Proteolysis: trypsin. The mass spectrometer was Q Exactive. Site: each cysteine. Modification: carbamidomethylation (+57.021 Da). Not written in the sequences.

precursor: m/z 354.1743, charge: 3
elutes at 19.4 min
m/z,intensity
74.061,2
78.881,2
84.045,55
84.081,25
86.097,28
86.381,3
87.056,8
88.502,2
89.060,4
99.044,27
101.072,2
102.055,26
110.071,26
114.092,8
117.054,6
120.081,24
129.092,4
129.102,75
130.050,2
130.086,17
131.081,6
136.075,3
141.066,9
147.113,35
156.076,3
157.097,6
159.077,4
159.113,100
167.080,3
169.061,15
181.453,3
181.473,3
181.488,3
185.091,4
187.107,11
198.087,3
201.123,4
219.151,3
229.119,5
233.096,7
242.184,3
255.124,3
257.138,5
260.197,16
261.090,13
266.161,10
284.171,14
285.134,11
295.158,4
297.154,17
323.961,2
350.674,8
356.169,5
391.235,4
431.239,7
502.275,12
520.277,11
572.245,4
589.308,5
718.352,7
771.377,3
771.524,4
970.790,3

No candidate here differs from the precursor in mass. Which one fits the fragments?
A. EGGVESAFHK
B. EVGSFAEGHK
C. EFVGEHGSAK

A: EGGVESAFHK. Matched b and y ions by option: 8 for A, 4 for B and 2 for C.

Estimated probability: 99%
Assigned peaks:
y(1)^2+	74.061
imm E-H2O	84.045
imm K-NH3	84.081
a(1)	102.055
imm H	110.071
imm F	120.081
y(1)-H2O	129.102
y(1)-NH3	130.086
y(1)	147.113
a(2)	159.077
b(2)-H2O	169.061
y(2)-H2O	266.161
y(2)	284.171
y(5)^2+	295.158
y(6)-H2O^2+	350.674
int(AFH)	356.169
y(3)	431.239
y(4)	502.275
y(5)	589.308
y(6)	718.352